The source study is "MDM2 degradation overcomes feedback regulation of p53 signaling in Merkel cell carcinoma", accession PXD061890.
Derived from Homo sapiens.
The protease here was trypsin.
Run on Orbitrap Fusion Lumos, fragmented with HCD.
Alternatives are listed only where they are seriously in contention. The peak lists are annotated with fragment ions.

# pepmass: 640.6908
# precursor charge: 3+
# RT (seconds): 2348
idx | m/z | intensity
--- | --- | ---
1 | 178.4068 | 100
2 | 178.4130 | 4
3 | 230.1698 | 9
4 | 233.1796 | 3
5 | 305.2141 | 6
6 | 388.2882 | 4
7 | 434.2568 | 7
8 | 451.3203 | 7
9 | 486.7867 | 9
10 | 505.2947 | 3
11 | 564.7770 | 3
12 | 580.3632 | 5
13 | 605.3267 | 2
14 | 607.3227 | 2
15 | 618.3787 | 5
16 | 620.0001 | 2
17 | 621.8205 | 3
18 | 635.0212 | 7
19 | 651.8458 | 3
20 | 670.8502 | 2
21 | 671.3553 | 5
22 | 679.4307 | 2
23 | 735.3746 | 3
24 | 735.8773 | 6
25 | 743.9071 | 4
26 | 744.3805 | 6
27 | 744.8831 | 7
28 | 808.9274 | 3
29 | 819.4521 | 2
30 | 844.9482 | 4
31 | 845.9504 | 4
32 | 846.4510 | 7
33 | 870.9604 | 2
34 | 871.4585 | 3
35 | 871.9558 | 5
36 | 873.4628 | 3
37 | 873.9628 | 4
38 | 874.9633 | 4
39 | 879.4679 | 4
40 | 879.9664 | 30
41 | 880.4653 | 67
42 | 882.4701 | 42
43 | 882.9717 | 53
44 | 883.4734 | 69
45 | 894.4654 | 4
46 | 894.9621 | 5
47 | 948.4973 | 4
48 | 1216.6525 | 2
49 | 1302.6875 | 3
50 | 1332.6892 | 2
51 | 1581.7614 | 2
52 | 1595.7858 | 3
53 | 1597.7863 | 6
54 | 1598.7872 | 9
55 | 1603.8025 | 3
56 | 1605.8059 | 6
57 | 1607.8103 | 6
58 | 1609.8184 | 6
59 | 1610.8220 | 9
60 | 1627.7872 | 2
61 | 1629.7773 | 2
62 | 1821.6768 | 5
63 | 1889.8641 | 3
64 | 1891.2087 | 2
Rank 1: no confident match